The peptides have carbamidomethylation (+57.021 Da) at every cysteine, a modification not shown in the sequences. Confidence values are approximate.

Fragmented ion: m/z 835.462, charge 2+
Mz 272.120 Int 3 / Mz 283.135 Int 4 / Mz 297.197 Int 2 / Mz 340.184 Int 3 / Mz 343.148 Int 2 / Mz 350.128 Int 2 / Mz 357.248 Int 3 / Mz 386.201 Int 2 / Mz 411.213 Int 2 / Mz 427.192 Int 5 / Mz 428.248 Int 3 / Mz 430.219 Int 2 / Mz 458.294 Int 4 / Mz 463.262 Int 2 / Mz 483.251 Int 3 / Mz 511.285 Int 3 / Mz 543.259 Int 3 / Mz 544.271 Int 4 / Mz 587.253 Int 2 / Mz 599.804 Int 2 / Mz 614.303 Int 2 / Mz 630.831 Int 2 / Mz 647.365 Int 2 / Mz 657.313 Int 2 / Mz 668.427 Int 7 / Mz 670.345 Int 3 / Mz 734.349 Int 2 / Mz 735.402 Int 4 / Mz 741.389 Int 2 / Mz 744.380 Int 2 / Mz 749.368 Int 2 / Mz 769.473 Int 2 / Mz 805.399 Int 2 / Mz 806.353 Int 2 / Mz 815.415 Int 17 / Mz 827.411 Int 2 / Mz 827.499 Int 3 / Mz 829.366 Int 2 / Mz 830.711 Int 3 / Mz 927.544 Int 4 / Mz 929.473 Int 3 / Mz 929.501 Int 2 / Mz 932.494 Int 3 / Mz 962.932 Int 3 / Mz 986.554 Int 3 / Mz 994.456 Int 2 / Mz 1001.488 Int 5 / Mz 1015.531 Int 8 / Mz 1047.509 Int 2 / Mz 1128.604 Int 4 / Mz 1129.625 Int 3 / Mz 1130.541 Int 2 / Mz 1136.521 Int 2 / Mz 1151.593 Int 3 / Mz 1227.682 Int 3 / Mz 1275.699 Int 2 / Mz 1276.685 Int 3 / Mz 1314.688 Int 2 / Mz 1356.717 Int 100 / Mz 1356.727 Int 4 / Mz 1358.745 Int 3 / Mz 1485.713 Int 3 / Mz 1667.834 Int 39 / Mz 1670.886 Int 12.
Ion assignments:
357.25 → y3
458.29 → y4
668.43 → y6
670.35 → y13-NH3²⁺
735.40 → y14²⁺
769.47 → y7
927.54 → y9
1356.72 → y13
Suggested sequence: ISLPGQM(ox)TGTPITPLK
Confidence in the match: 90%
Competing matches: none close
Share of listed intensity explained: 38%; Cleavages seen: 7 of 15; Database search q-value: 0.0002; From protein: Golgi reassembly-stacking protein 2 (Gorasp2, Q99JX3); Organism: Mus musculus; Precursor neutral mass: 1668.909 Da; Stretches of unproven order: I1-S2, P4-M7, T8-G9, P11-I12, P14-K16

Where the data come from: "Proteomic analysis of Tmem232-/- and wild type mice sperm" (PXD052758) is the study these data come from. Origin (species): Mus musculus. Experimental condition: material: sperm from caudal epididymis; time: 8 weeks old; multiplexed genotypes: Tmem232 knockout and wild type. enzyme=trypsin. The mass spectrometer was timsTOF Pro. These are deconvoluted peaks, so an ion of higher charge, the precursor included, can appear at its 1+ m/z.